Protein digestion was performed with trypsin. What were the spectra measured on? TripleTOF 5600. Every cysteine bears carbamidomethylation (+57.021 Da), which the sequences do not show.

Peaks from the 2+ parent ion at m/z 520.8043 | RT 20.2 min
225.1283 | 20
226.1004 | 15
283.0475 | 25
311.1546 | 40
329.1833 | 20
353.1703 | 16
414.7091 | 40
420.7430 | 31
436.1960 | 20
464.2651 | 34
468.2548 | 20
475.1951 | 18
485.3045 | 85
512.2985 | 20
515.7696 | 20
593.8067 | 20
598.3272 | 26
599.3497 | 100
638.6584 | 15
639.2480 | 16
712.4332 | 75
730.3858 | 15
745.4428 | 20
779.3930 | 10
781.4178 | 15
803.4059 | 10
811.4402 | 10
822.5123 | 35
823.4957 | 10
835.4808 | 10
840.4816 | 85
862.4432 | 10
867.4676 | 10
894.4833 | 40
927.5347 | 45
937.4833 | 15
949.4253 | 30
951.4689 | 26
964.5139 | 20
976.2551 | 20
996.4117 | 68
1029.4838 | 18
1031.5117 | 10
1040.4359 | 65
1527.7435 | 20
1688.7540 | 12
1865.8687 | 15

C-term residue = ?
The residue is lysine (K).

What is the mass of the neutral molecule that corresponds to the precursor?
1039.594 Da, where the mass equals 2 times (m/z − 1.00728).

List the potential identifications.
LSQLNPQIK
How sure: near certain, 99%

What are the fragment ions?
y4: 485.3045
y5: 599.3497
y6: 712.4332
y7: 840.4816
y7++: 420.7430
y8: 927.5347
y8++: 464.2651
b3: 329.1833
b7: 781.4178
b8: 894.4833
p-NH3++: 512.2985